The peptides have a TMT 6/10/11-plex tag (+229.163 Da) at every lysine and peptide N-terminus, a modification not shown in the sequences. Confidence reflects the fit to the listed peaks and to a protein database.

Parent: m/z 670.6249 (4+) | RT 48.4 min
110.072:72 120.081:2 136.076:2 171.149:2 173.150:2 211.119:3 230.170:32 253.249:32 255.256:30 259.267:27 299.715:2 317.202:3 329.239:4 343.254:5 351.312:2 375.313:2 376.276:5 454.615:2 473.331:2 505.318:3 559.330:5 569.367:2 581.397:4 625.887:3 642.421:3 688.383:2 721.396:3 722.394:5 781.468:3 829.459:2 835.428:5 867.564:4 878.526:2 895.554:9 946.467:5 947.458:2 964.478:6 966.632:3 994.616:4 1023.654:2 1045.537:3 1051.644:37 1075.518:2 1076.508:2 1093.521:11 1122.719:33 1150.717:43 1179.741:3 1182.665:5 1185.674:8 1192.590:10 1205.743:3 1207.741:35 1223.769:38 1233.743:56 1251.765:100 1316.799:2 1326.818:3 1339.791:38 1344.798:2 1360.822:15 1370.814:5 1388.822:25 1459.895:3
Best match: VLRPAEVGVTHVVEENKTDE
Posterior probability: 99%
PTMs: only the fixed ones
Molecular formula: C111[13C]8H197N29[15N]2O38
Share of listed intensity explained: 68%
Backbone bonds with an ion: 13 of 19
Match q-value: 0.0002
Taxon: Pisum sativum
Order not fixed by the main ion series: L2-R3, P4-E6, K17-E20
Interpreted peaks:
y4	721.396
y5 +N	835.428
y6 +E	964.478
y7 +E	1093.521
y8 +V	1192.590
b1 +V	329.239
b3²⁺ +LR	299.715
b6 +PAE	895.554
b7 +V	994.616
b8 +G	1051.644
b9 +V	1150.717
b10 +T	1251.765
b11 +H	1388.822
y6-H2O	946.467
y6-NH3	947.458
y7-H2O	1075.518
b3-NH3	581.397
b6-NH3	878.526
b10-H2O	1233.743
b11-H2O	1370.814
a6	867.564
a7	966.632
a8	1023.654
a9	1122.719
a10	1223.769
a11	1360.822
int(NKTD)	688.383
Imm-H	110.072
tag ion	230.170

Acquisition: The sample analysed here came from Lathyrus oleraceus subsp. oleraceus. Sample conditions: material: seed protein isolate. Proteolytic enzyme: trypsin. The measurements were made on Q Exactive.